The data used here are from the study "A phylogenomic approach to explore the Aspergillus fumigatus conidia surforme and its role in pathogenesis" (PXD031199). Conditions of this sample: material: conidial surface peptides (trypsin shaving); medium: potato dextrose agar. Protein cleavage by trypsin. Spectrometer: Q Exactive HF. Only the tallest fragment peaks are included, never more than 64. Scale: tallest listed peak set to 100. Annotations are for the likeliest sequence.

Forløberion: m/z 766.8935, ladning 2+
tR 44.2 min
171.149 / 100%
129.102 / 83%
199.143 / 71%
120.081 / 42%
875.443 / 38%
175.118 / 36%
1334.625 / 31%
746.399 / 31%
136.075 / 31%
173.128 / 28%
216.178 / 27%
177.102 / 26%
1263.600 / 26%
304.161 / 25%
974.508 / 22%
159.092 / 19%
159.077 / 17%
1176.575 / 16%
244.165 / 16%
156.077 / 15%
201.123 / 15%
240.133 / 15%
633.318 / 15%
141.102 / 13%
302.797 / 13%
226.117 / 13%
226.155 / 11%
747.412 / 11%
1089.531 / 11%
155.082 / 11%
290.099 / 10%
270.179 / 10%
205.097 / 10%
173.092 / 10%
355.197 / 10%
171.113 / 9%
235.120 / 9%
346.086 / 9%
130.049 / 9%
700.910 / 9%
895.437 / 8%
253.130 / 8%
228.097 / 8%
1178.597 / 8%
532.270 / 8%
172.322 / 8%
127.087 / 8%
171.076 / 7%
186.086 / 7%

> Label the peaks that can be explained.
175.118 y1; 304.161 y2; 532.270 y4; 633.318 y5; 746.399 y6; 875.443 y7; 974.508 y8; 1089.531 y9; 1176.575 y10; 1263.600 y11; 1334.625 y12; 199.143 b2; 270.179 b3; 171.149 a2; 159.077 int AS; 171.113 int VA; 173.128 int TV-CO; 201.123 int TV; 290.099 int SSD

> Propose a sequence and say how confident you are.
1) VVASSDVELTVEER | 99%